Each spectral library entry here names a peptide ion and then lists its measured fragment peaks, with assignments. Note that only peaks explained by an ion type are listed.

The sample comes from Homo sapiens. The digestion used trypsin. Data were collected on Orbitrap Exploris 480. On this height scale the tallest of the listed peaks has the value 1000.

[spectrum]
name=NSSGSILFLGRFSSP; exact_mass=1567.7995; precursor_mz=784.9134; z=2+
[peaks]
[116.0708, 529] [y1]
[120.0809, 484] [Imm-F]
[174.0876, 144] [a2]
[202.0825, 356] [b2]
[203.1032, 440] [y2]
[415.1550, 124] [b5-H2O]
[433.1667, 116] [b5]
[528.2421, 187] [b6-H2O]
[546.2543, 162] [b6]
[642.3107, 120] [b7-NH3]
[650.3271, 666] [y6]
[659.3365, 120] [b7]
[763.4124, 539] [y7]
[910.4799, 1000] [y8]
[1023.5631, 975] [y9]
[1136.6477, 257] [y10]
[1223.6820, 162] [y11]
[1280.7030, 302] [y12]
[1349.6840, 143] [b13-NH3]
[1366.7191, 209] [b13]
[1367.7280, 320] [y13]
[1453.7523, 205] [b14]
ID confidence: firm